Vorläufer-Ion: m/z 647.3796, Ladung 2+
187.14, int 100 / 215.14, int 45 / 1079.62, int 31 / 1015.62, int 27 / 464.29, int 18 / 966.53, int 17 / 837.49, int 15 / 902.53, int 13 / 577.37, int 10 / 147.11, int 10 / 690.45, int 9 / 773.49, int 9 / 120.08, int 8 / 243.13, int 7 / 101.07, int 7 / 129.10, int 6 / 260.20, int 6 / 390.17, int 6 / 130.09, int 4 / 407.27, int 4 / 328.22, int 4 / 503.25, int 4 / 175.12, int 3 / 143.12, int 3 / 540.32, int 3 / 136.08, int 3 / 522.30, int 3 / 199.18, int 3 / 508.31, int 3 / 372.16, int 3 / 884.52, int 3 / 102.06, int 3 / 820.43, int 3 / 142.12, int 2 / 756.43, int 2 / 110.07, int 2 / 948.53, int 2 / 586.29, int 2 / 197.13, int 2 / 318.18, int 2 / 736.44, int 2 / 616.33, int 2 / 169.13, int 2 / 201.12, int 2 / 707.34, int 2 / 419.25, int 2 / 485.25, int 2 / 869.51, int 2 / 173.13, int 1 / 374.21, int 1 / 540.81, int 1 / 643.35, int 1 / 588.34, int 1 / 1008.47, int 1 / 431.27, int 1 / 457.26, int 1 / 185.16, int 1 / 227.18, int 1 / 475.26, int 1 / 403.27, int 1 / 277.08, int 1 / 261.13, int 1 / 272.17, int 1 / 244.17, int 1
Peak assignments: {"y1": 147.11, "y2": 260.20, "y3": 407.27, "y4": 464.29, "y5": 577.37, "y6": 690.45, "y7": 837.49, "y7++": 419.25, "y8": 966.53, "y9": 1079.62, "y9++": 540.32, "b2": 215.14, "b3": 328.22, "y1-H2O": 129.10, "y1-NH3": 130.09, "y7-CH4SO": 773.49, "y8-CH4SO": 902.53, "y8-H2O": 948.53, "y8-NH3++": 475.26, "y9-CH4SO": 1015.62, "y9-CH4SO++": 508.31, "y10-NH3++": 588.34, "b2-H2O": 197.13, "b5-H2O": 586.29, "a2": 187.14, "internal IL-CO": 199.18, "internal IL": 227.18, "internal LE": 243.13, "internal M[+15.9949]L": 261.13, "internal EM[+15.9949]": 277.08, "internal LGF": 318.18, "internal LEM[+15.9949]-H2O": 372.16, "internal M[+15.9949]LL": 374.21, "internal LEM[+15.9949]": 390.17, "internal LLGF": 431.27, "internal ILEM[+15.9949]": 503.25, "imm E": 102.06, "imm F": 120.08}
Best candidate: TILEM[+15.9949]LLGFLK (99%)
PTMs: oxidation on M5
Molecular formula: C61H104N12O16S
Precursor mass error: +2.5 ppm
Explained intensity: 88%
Taxon: Homo sapiens
Precursor neutral mass: 1292.745 Da
Stretches of unproven order: T1-I2

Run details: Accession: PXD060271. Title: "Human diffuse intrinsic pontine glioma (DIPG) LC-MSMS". Material from Homo sapiens was analysed. enzyme=trypsin. Setup: Q Exactive HF, HCD.